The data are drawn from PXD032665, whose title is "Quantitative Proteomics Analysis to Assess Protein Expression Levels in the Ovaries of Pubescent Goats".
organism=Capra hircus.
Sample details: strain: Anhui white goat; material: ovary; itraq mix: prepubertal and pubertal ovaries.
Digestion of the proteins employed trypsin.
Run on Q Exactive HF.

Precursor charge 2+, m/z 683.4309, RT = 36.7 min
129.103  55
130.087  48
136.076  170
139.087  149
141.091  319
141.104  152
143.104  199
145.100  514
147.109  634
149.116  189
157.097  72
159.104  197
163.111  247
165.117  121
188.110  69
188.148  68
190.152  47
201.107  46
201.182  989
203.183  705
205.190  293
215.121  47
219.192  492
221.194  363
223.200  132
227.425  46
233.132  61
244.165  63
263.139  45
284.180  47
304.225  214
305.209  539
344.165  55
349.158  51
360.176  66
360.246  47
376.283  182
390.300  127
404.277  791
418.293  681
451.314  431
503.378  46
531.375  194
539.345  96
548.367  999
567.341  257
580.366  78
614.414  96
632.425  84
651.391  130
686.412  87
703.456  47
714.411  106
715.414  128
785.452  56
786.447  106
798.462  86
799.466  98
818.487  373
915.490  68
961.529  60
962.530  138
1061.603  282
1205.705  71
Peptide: (+304.21)-LLTADPK(+304.21) (favoured, 65%); alternatively (+304.21)-IITADPK(+304.21) (outside chance, 35%)
Precursor neutral mass: 1364.847 Da
Annotated peaks (first sequence):
* 305.209 = intact tag
* 390.300 = a1
* 418.293 = b1
* 451.314 = y1
* 503.378 = a2
* 531.375 = b2
* 548.367 = y2
* 614.414 = b3-H2O
* 632.425 = b3
* 703.456 = b4
* 818.487 = b5